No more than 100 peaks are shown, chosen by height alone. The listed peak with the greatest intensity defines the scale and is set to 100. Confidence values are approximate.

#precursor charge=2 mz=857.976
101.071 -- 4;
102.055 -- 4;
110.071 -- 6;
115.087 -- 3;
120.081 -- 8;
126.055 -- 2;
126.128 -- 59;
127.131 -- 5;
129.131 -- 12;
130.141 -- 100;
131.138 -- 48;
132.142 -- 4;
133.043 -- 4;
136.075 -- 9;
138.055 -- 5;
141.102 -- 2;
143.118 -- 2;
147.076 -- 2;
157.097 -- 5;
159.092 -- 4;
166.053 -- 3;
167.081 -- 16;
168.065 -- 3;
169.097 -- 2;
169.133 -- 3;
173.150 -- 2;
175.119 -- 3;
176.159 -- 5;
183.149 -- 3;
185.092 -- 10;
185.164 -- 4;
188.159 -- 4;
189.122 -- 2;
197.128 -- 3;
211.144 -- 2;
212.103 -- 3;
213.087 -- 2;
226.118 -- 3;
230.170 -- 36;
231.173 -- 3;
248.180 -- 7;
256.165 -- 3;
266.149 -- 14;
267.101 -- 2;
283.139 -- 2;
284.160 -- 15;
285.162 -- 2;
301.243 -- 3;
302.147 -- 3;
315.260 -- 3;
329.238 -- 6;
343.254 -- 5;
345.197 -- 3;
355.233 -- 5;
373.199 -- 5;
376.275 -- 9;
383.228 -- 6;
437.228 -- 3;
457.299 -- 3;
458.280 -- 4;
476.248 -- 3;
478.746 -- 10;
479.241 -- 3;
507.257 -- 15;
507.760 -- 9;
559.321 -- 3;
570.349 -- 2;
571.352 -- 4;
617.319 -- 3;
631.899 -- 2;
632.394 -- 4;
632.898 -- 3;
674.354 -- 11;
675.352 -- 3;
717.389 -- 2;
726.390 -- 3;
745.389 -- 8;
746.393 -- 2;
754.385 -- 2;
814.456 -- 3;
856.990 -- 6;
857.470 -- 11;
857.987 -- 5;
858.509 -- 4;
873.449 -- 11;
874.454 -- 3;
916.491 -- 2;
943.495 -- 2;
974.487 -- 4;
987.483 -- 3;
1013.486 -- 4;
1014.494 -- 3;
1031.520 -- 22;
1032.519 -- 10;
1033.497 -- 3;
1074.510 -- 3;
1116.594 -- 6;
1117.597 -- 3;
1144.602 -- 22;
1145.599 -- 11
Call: (+229.16)-VETDAQTGLPSVVLG, 0.99
PTMs: a TMT 6/10/11-plex tag on the N-terminus; Theoretical neutral mass: 1713.9352 Da; Backbone bonds with an ion: 10 of 14; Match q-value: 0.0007; Cleavage: one end was not made by the enzyme; Order not shown by the fragments: P10-V13, L14-G15
Marked peaks:
mz,ion
189.122,y2
329.238,b1
458.280,b2
559.321,b3
674.354,b4
745.389,b5
873.449,b6
974.487,b7
1031.520,b8
1144.602,b9
301.243,a1
266.149,internal-PSV-H2O
284.160,internal-PSV
383.228,internal-PSVV
101.071,imm. Q
102.055,imm. E
230.170,tag ion
126.128,tag reporter
127.131,tag reporter
129.131,tag reporter
130.141,tag reporter
131.138,tag reporter
132.142,tag reporter M+1
231.173,tag ion M+1
285.162,internal-PSV M+1
675.352,b4 M+1
746.393,b5 M+1
874.454,b6 M+1
1032.519,b8 M+1
1145.599,b9 M+1

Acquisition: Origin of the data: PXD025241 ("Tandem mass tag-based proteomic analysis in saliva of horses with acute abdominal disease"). The sample was prepared from Equus caballus. Sample details: material: saliva; mixed conditions: acute abdominal disease and healthy horses with pooled internal standard. The proteins had been digested by trypsin. MS instrument: Q Exactive Plus.